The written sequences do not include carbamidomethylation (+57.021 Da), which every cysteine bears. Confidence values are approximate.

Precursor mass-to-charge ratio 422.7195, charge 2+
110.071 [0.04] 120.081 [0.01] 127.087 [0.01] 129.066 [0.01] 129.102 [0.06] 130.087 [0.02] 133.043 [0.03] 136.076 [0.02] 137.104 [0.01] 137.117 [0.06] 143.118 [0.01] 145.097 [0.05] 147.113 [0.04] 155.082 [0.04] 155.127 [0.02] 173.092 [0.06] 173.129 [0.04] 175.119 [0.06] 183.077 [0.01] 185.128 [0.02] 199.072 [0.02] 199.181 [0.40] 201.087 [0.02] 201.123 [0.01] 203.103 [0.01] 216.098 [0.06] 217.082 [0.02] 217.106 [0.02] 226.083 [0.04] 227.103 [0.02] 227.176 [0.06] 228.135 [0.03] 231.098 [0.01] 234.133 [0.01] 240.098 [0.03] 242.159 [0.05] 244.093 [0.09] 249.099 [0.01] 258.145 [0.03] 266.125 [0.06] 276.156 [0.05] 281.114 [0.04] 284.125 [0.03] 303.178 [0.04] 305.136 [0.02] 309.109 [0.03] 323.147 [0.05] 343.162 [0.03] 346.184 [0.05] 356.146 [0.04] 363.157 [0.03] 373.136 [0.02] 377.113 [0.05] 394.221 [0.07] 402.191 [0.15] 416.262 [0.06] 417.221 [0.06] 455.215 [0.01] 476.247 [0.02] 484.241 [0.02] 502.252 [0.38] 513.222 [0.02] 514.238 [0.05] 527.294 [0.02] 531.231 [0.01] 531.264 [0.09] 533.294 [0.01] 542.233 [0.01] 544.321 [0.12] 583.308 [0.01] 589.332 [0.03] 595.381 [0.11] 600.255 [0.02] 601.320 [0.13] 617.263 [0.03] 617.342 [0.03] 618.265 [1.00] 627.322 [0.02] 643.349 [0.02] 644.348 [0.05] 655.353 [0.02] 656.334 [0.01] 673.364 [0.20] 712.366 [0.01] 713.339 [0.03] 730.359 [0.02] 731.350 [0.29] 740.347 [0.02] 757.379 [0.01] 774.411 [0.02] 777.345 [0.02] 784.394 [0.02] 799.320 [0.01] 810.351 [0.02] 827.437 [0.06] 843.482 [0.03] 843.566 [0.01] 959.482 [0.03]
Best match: IISECSK[+8.0142]
Probability: 0.99
Calculated monoisotopic mass: 843.4252 Da
Share of listed intensity explained: 40%
Cleavages seen: 6 of 6
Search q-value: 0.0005
From protein: Mitochondrial import receptor subunit TOM70 (TOMM70, O94826)
Stretches of unproven order: none
Labelled peaks: imm(C(cam)) at 133.043; y1-H2O at 137.117; y1 at 155.127; a2 at 199.181; b2 at 227.176; y2 at 242.159; internal SEC at 377.113; y3 at 402.191; y4-H2O at 513.222; y4 at 531.231; y5-H2O at 600.255; y5 at 618.265; y6-H2O at 713.339; y6 at 731.350

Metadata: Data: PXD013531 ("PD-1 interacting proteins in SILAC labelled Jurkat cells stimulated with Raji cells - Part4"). In terms of species, the sample is from Homo sapiens. Proteolysis was carried out with trypsin. The data come from Orbitrap Fusion Lumos. Fragments with a clear isotope pattern were recalculated as singly charged ions.